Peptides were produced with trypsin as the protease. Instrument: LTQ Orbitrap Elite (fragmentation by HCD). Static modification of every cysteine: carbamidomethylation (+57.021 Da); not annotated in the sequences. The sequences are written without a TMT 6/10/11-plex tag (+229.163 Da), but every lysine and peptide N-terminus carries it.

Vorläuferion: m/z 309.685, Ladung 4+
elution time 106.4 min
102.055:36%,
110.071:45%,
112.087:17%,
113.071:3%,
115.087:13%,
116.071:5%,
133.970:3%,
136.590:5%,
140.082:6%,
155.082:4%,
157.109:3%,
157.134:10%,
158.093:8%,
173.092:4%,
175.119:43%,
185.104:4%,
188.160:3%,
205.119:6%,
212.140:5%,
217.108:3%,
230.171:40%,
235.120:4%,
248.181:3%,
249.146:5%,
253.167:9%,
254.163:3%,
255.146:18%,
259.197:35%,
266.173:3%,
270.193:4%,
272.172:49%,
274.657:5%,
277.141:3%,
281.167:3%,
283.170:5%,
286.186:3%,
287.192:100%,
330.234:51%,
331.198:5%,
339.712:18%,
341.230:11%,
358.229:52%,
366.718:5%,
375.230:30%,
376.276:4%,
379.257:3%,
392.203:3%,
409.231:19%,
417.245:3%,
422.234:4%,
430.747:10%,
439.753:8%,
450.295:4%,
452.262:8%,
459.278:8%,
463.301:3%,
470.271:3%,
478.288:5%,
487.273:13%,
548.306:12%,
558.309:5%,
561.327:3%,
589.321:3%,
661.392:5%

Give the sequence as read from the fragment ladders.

Since the precursor at m/z 309.685 has charge 4+, its neutral mass is 1234.711 Da.

The y ladder begins at 19.018 (water plus a proton) and is read from the C-terminus:
y1 175.119: +156.101 = R
y2 272.172: +97.053 = P
y3 409.231: +137.059 = H
Last y ion to MH+: 826.49 = an unresolved gap

b ions read from the N-terminal end; the starting point is a proton (1.007):
b1 287.192: +286.185 = G with the terminal +229.16
b2 358.229: +71.037 = A
b3 487.273: +129.044 = E
b4 558.309: +71.036 = A

b 558.309 plus y 409.231 differs from the neutral mass plus two protons by 269.19 = a gap that may be L/I + R (this step gives no order)

The steps fix GAEA<269.19>HPR, where a mass stands for residues that they leave open.

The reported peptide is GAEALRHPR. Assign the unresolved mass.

269.19 = LR (calculated 269.185)
Total: 1234.710 Da calculated, 1234.711 Da from the precursor.

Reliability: 0.99
Fragment annotation: imm E = 102.055 | imm H = 110.071 | imm R-NH3 = 112.087 | y2++ = 136.590 | y1-H2O = 157.109 | y1-NH3 = 158.093 | y1 = 175.119 | y3++ = 205.119 | whole tag = 230.171 | int(HP) = 235.120 | y2-H2O = 254.163 | y2-NH3 = 255.146 | a1 = 259.197 | int(LR) = 270.193 | y2 = 272.172 | y4-NH3++ = 274.657 | y4++ = 283.170 | b1 = 287.192 | a2 = 330.234 | y5-NH3++ = 331.198 | y5++ = 339.712 | int(ALR) = 341.230 | b2 = 358.229 | y6-NH3++ = 366.718 | y6++ = 375.230 | y3-NH3 = 392.203 | y3 = 409.231 | y7-H2O++ = 430.747 | y7++ = 439.753 | a3 = 459.278 | int(EALR) = 470.271 | int(ALRH) = 478.288 | b3 = 487.273 | y4-NH3 = 548.306 | b4 = 558.309 | y5-NH3 = 661.392